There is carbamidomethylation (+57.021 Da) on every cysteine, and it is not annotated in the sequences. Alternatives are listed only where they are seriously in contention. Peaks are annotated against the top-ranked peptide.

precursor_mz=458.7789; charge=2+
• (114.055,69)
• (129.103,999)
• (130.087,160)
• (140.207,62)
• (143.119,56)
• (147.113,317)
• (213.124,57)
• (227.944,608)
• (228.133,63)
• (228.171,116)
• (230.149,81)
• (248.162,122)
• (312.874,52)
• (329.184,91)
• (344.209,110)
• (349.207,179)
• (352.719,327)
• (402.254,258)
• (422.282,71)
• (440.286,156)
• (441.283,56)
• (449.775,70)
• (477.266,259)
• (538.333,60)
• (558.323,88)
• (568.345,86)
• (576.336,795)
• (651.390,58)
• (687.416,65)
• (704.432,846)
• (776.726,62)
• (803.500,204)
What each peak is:
114.055,b1
129.103,y1-H2O
130.087,y1-NH3
147.113,y1
213.124,b2
228.133,int(VQ)
228.171,int(VK)
230.149,y2-H2O
248.162,y2
329.184,int(VQT)
344.209,y6-NH3²⁺
349.207,y3
352.719,y6²⁺
402.254,y7²⁺
422.282,b4-H2O
440.286,b4
449.775,precursor-H2O²⁺
477.266,y4
558.323,y5-H2O
568.345,b5
576.336,y5
651.390,b6-H2O
704.432,y6
803.500,y7
Match: (+42.01)-AVKVQTTK
Reliability: 0.99
Modified residues: acetylation on the N-terminus; Mass error: +4.7 ppm; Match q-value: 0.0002; From protein: Calcium-binding mitochondrial carrier protein Aralar1 (SLC25A12, G5ANG4); Location: 2-9; Taxon: Heterocephalus glaber; Observed mass: 915.543 Da

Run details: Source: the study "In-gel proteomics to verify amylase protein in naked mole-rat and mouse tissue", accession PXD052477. Species listed for the study: Mus musculus and Heterocephalus glaber. Sample details: extract: in-gel tryptic digest. Digested with trypsin. Acquisition: HCD on Orbitrap Exploris 480.